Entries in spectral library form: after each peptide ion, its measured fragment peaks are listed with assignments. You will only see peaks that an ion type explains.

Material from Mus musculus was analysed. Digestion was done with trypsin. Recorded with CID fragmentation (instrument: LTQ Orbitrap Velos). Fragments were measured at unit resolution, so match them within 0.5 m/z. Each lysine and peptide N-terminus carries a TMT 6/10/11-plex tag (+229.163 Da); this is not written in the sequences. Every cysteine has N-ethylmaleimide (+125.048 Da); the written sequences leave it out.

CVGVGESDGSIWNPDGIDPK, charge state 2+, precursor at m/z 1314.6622
- 473.3 | 1.000 (y2)
- 474.3 | 0.254 (y2 13C)
- 713.4 | 0.068 (b4)
- 758.4 | 0.255 (y5)
- 759.5 | 0.146 (y5 13C)
- 899.4 | 0.102 (b6)
- 900.5 | 0.069 (b6 13C)
- 970.5 | 0.224 (y7)
- 971.5 | 0.131 (y7 13C)
- 986.5 | 0.059 (b7)
- 1027.6 | 0.151 (y18-H2O²⁺)
- 1084.6 | 0.071 (y8)
- 1101.5 | 0.779 (b8)
- 1102.5 | 0.619 (b8 13C)
- 1245.5 | 0.058 (b10)
- 1270.6 | 0.107 (y9)
- 1271.7 | 0.084 (y9 13C)
- 1358.6 | 0.124 (b11)
- 1359.6 | 0.110 (b11 13C)
- 1527.7 | 0.356 (y12)
- 1544.7 | 0.096 (b12)
- 1658.6 | 0.187 (b13)
Assignment confidence: very high